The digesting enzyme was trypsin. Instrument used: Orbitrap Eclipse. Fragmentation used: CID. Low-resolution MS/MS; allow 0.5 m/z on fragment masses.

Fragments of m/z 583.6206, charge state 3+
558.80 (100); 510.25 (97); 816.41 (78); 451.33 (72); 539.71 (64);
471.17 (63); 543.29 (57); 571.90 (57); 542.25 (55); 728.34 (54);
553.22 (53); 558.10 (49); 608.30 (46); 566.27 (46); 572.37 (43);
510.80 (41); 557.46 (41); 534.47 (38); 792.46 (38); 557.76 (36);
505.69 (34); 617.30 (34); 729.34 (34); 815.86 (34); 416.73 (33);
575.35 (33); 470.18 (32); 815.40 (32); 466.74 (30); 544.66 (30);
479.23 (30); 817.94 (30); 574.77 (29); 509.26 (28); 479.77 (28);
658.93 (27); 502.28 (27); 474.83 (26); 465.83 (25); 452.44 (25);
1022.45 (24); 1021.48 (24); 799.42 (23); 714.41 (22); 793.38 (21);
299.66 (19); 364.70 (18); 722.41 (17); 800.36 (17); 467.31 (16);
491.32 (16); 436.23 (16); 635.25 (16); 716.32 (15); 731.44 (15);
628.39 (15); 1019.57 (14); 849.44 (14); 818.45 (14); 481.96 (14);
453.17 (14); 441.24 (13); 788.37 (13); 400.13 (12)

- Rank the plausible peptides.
  [+304.2071]-WWDGTAWTEHR (almost certain)

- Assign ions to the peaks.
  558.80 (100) [n/a]; 510.25 (97) [n/a]; 816.41 (78) [n/a]; 451.33 (72) [n/a]; 539.71 (64) [n/a];
471.17 (63) [n/a]; 543.29 (57) [n/a]; 571.90 (57) [n/a]; 542.25 (55) [y4]; 728.34 (54) [y5];
553.22 (53) [n/a]; 558.10 (49) [n/a]; 608.30 (46) [n/a]; 566.27 (46) [n/a]; 572.37 (43) [n/a];
510.80 (41) [n/a]; 557.46 (41) [n/a]; 534.47 (38) [n/a]; 792.46 (38) [b3]; 557.76 (36) [n/a];
505.69 (34) [n/a]; 617.30 (34) [n/a]; 729.34 (34) [n/a]; 815.86 (34) [n/a]; 416.73 (33) [n/a];
575.35 (33) [n/a]; 470.18 (32) [n/a]; 815.40 (32) [n/a]; 466.74 (30) [n/a]; 544.66 (30) [n/a];
479.23 (30) [y8(2+)]; 817.94 (30) [n/a]; 574.77 (29) [n/a]; 509.26 (28) [n/a]; 479.77 (28) [n/a];
658.93 (27) [n/a]; 502.28 (27) [b6-H2O(2+)]; 474.83 (26) [n/a]; 465.83 (25) [n/a]; 452.44 (25) [n/a];
1022.45 (24) [n/a]; 1021.48 (24) [b6]; 799.42 (23) [y6]; 714.41 (22) [n/a]; 793.38 (21) [b3 iso1];
299.66 (19) [n/a]; 364.70 (18) [y5(2+)]; 722.41 (17) [n/a]; 800.36 (17) [n/a]; 467.31 (16) [n/a];
491.32 (16) [b1]; 436.23 (16) [n/a]; 635.25 (16) [n/a]; 716.32 (15) [n/a]; 731.44 (15) [n/a];
628.39 (15) [n/a]; 1019.57 (14) [n/a]; 849.44 (14) [b4]; 818.45 (14) [n/a]; 481.96 (14) [n/a];
453.17 (14) [n/a]; 441.24 (13) [y3]; 788.37 (13) [b10(2+)]; 400.13 (12) [y6(2+)]

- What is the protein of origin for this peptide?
  Putative membrane protein (KY5_1403c, A0A291Q3W9), residues 21 to 31.